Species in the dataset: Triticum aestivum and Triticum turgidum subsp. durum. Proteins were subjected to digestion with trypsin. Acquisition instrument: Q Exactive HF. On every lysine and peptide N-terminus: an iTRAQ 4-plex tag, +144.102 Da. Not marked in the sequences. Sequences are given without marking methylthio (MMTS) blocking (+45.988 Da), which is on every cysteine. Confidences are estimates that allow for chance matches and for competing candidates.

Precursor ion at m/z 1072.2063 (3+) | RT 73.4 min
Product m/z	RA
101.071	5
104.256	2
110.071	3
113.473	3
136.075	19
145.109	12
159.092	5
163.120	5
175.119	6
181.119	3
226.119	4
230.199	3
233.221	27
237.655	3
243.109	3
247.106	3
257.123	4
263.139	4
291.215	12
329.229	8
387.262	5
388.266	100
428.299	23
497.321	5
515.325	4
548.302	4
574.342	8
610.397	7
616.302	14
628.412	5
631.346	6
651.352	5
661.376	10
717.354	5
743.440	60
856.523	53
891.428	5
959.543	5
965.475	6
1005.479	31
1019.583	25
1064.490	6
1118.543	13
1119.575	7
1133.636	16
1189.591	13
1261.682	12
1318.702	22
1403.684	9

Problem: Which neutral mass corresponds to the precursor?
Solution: The neutral mass is 3213.597 Da, from (m/z − 1.00728) × 3.

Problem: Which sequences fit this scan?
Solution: LAVSLDLYNQGSATAYDVAINDDSWPK
Chance of being right: 0.99

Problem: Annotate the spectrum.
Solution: 388.27 is y2; 743.44 is b6; 856.52 is b7; 1005.48 is y7; 1019.58 is b8; 428.30 is b3; 1318.70 is b11; 136.08 is imm. Y; 1133.64 is b9; 1189.59 is y9; 1118.54 is y8; 291.22 is y1; 145.11 is whole tag; 1261.68 is b10; 661.38 is y4; 1403.68 is y11; 574.34 is y3; 329.23 is b2; 610.40 is b5-H2O; 891.43 is y6; 628.41 is b5; 159.09 is imm. W; 101.07 is imm. Q; 497.32 is b4-H2O; 515.33 is b4; 243.11 is NQ internal; 230.20 is a1

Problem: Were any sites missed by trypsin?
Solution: Zero.

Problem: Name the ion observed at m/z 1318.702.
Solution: The ion at m/z 1318.702 is b11, corresponding to the first 11 residues (LAVSLDLYNQG), charge 1+.

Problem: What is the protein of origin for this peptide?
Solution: Translocon-associated protein subunit beta (TRITD_3Av1G023500, A0A9R0RBV2, Triticum turgidum), residues 47 to 73 (shared; other genes: 3).